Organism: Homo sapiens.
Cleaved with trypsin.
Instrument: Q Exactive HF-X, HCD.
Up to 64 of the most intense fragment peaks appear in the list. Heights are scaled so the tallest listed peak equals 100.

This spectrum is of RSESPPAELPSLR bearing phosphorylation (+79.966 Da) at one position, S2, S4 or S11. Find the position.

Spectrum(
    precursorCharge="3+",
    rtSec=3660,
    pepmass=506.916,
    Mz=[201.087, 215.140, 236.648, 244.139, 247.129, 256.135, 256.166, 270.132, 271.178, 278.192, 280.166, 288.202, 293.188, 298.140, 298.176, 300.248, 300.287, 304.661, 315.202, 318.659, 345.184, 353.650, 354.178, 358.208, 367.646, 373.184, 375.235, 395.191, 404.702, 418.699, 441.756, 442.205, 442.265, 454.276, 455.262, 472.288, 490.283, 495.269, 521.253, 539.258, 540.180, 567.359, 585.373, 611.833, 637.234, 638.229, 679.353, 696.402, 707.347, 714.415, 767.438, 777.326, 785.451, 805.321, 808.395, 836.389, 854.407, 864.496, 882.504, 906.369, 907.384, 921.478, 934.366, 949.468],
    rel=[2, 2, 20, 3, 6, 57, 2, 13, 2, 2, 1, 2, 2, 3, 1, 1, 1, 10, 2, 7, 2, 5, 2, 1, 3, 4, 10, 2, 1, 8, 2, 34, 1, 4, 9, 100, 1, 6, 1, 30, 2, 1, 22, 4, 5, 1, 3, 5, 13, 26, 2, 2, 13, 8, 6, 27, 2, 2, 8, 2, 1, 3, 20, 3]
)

Modified at S4: RSES(+79.97)PPAELPSLR. Ion(s) b2 at 244.139 and b3 at 373.184: match for S4, no match for S2. A fit to y4 at 472.288, y5 at 585.373 and y6 at 714.415 is obtained with S4 and not with S11.

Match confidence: confident
Matched peaks:
472.29,y4
442.21,b4-H3PO4
539.26,b5-H3PO4
836.39,b8-H3PO4
714.42,y6
585.37,y5
236.65,y4^2+
934.37,b8
270.13,b5-H3PO4^2+
785.45,y7
707.35,b7-H3PO4
375.24,y3
455.26,y4-NH3
418.70,b8-H3PO4^2+
805.32,b7
882.50,y8
318.66,b6-H3PO4^2+
637.23,b5
696.40,y6-H2O
373.18,b3
454.28,y4-H2O
367.65,b6^2+
298.14,int PAE
949.47,b9-H3PO4
244.14,b2
288.20,y2
540.18,b4
864.50,y8-H2O
354.18,b7-H3PO4^2+
767.44,y7-H2O
906.37,a8
441.76,y8^2+
293.19,y5^2+
777.33,a7
201.09,int AE
271.18,y2-NH3
395.19,int PPAE
358.21,y3-NH3
567.36,y5-H2O
490.28,y9^2+
280.17,int LPS-H2O
298.18,int LPS